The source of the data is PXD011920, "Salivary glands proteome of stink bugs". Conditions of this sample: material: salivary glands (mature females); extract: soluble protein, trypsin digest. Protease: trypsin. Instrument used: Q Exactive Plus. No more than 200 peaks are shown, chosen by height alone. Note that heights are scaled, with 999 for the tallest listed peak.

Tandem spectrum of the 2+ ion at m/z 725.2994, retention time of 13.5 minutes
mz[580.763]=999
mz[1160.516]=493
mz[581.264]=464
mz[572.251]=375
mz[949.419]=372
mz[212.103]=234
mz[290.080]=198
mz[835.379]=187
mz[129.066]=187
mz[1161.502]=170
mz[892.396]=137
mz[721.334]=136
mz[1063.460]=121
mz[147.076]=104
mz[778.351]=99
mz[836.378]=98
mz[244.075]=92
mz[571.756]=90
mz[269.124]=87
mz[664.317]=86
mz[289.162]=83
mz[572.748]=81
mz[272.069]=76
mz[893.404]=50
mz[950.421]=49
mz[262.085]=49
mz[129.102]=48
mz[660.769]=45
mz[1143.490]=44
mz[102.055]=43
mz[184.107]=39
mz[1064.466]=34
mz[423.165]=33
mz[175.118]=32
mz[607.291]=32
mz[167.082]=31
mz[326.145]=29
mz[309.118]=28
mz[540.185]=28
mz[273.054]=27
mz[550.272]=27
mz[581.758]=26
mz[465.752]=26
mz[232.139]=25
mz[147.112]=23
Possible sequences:
* EC[Carbamidomethyl]PNGGGGGGGGGFGGR - 99%
Theoretical neutral mass: 1448.5851 Da
Precursor mass error: -0.6 ppm
Bonds covered: 14 of 16
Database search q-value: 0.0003
Measured neutral mass: 1448.584 Da
Peak assignments: 102.055 (a1), 175.118 (y1), 184.107 (int(PN-CO)), 212.103 (int(PN)), 232.139 (y2), 262.085 (a2), 269.124 (int(PNG)), 272.069 (b2-H2O), 289.162 (y3), 290.080 (b2), 326.145 (int(PNGG)), 540.185 (b5-H2O), 550.272 (y6), 572.251 (y15-NH3(2+)), 572.748 (y15-NH3(2+) iso1), 580.763 (y15(2+)), 581.264 (y15(2+) iso1), 607.291 (y7), 660.769 (y16(2+)), 664.317 (y8), 721.334 (y9), 778.351 (y10), 835.379 (y11), 836.378 (y11 iso1), 892.396 (y12), 893.404 (y12 iso1), 949.419 (y13), 950.421 (y13 iso1), 1063.460 (y14), 1064.466 (y14 iso1), 1143.490 (y15-NH3), 1160.516 (y15)